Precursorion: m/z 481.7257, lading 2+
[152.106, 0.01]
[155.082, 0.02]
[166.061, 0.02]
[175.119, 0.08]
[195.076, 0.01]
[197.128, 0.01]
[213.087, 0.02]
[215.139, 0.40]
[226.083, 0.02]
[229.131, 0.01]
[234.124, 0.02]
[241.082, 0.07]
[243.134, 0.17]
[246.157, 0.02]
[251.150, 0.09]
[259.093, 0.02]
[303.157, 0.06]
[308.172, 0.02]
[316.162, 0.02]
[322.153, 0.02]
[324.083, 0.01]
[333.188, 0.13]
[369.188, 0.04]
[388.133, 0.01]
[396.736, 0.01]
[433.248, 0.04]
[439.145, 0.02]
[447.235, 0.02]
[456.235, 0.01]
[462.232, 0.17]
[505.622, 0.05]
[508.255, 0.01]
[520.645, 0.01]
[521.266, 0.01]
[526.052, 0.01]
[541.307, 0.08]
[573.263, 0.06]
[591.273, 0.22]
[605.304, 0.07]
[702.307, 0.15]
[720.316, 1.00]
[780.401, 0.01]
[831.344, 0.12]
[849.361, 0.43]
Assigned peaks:
| m/z | ion |
|---|---|
| 175.119 | y(1) |
| 246.157 | y(2) |
| 333.188 | y(3) |
| 462.232 | y(4) |
| 591.273 | y(5) |
| 720.316 | y(6) |
| 849.361 | y(7) |
| 243.134 | b(2) |
| 229.131 | y(2)-NH3 |
| 316.162 | y(3)-NH3 |
| 573.263 | y(5)-H2O |
| 702.307 | y(6)-H2O |
| 831.344 | y(7)-H2O |
| 215.139 | a(2) |
| 241.082 | int EE-H2O |
| 259.093 | int EE |
| 388.133 | int EEE |
Peptide: LEEEESAR (high, 99%)
Modified residues: none
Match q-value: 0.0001
Protein's organism: Homo sapiens
Precursor neutral mass: 961.437 Da
Order not shown by the fragments: none

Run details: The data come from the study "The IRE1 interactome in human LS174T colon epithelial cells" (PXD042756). The sample analysed here came from Homo sapiens. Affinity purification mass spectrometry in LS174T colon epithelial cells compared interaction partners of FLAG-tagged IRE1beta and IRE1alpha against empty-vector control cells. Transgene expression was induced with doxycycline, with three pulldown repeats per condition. Experimental condition: strain: LS174T; material: colon epithelial cell line. The digest was prepared with trypsin. Mass spectrometer: Q Exactive. These are deconvoluted peaks, so an ion of higher charge, the precursor included, can appear at its 1+ m/z.